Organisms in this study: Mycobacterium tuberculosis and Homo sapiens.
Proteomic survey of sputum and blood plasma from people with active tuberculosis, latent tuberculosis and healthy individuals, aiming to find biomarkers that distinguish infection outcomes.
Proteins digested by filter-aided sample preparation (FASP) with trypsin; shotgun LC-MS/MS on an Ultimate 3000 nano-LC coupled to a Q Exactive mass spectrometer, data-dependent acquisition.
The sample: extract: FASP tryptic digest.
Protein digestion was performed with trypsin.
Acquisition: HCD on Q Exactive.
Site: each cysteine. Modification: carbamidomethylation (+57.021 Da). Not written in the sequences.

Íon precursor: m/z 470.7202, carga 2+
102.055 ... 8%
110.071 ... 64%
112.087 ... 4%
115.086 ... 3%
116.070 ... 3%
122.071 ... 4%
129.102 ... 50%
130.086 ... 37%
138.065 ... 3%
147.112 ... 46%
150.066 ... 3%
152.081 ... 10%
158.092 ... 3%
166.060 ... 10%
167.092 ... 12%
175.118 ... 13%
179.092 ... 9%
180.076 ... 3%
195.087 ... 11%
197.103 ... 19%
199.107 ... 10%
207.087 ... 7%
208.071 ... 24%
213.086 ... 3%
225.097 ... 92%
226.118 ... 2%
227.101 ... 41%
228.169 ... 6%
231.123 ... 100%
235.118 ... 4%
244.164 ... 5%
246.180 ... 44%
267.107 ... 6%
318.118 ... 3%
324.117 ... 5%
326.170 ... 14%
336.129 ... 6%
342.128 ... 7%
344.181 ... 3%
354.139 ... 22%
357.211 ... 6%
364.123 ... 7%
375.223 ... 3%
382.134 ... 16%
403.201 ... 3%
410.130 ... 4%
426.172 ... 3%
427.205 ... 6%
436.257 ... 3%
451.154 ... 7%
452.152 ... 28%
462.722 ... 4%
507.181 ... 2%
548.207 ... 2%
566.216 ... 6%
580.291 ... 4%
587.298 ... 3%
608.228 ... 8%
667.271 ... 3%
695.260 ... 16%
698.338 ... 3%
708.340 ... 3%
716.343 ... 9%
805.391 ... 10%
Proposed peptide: SHEDPEVK
Probability correct: 99%
Precursor error: -4.2 ppm | Backbone bonds with an ion: 6 of 7 | Neutral mass: 939.426 Da | Termini: one end was not made by the enzyme | Order not shown by the fragments: D4-P5
Explained peaks:
immonium E	102.055
immonium H	110.071
y1-H2O	129.102
y1-NH3	130.086
y1	147.112
a2	197.103
internal-PE-CO	199.107
b2-H2O	207.087
internal-DP	213.086
b2	225.097
internal-PE	227.101
y2-H2O	228.169
y2	246.180
internal-HE	267.107
internal-EDP-H2O	324.117
internal-PEV	326.170
b3-H2O	336.129
internal-EDP	342.128
b3	354.139
y3-H2O	357.211
internal-HED-H2O	364.123
y3	375.223
internal-HED	382.134
y7++	427.205
b4-H2O	451.154
b5-H2O	548.207
b5	566.216
y5	587.298
b6	695.260
y6-H2O	698.338
y6	716.343